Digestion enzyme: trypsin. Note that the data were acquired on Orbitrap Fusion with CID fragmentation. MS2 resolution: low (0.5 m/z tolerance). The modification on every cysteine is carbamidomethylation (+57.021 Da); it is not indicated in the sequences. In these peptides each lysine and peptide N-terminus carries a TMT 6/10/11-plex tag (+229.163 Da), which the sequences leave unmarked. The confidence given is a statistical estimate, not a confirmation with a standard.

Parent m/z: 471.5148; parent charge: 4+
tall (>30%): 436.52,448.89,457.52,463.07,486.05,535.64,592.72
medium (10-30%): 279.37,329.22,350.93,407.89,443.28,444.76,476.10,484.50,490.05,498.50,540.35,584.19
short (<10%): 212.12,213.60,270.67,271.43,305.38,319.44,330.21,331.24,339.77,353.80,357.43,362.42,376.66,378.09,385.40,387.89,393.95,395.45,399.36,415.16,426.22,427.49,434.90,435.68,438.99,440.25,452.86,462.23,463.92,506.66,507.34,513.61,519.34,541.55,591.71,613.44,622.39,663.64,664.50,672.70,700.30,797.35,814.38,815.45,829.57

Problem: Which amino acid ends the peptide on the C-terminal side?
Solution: Lysine, i.e. K.

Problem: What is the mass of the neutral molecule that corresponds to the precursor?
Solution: M = (m/z − 1.00728) × 4 = 1882.030 Da.

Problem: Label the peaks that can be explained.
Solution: 387.89 = y4++, 436.52 = y5++, 486.05 = y6++, 535.64 = y7++, 592.72 = y8++, 448.89 = y9+++, 329.22 = b1+, 426.22 = b2+, 540.35 = b3+, 270.67 = b3++, 700.30 = b4+, 350.93 = b4++, 407.89 = b5++, 457.52 = b6++, 541.55 = b3+ 13C

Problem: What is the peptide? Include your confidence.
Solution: VPNCNVVPHFNK
Confidence: 99%

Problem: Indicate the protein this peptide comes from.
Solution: NEDD8-activating enzyme E1 catalytic subunit (UBA3, Q8TBC4), residues 136 to 147.

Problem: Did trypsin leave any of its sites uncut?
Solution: Missed cleavages: none.

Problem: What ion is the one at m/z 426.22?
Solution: The peak at m/z 426.22 is b2+: the first 2 residues (VP), charge 1+.